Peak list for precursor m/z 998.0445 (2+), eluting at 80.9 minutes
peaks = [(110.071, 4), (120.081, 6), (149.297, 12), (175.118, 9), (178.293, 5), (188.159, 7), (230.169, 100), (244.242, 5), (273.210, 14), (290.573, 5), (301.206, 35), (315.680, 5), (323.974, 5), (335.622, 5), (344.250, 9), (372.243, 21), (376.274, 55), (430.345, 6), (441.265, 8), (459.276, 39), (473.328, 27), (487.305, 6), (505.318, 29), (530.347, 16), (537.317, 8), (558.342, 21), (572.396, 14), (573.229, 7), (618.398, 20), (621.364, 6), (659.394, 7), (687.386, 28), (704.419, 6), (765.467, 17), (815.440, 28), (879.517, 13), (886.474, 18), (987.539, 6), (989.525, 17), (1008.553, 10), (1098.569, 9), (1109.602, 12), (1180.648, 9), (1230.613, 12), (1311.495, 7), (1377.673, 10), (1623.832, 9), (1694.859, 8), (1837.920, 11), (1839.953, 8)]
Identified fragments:
230.17: whole tag
376.27: y(1)
459.28: b(3)
301.21: b(1)
505.32: y(2)
687.39: b(5)
815.44: b(6)
372.24: b(2)
558.34: b(4)
618.40: y(3)
886.47: b(7)
765.47: y(4)
989.53: parent-NH3++
530.35: a(4)
273.21: a(1)
879.52: y(5)
1230.61: b(10)
1109.60: y(7)
1377.67: b(11)
1008.55: y(6)
1623.83: y(12)
1180.65: y(8)
1098.57: b(9)-H2O
344.25: a(2)
441.27: b(3)-H2O
1694.86: y(13)
659.39: a(5)
987.54: b(8)
120.08: Imm-F
487.31: y(2)-H2O
Candidates: {"(+229.16)-AASVEQATENFLEK(+229.16)": "99%"}
Calculated mass: 1994.0726 Da; Precursor error: +0.9 ppm; Explained intensity: 78%; Neutral mass: 1994.074 Da

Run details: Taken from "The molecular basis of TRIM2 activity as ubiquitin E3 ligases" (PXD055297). The study covers Homo sapiens and Mus musculus. Lysis, reduction/alkylation, SP3 trypsin digestion, TMT isobaric labelling, pooling, offline high pH reversed-phase fractionation; nanoLC C18 with DDA on Orbitrap Fusion Lumos, positive mode. The sample: method: TMT isobaric labelling, high pH reversed-phase fractionation, nanoLC-MS/MS DDA; fraction: fraction 11. The digestion used trypsin. Fragmentation technique: HCD.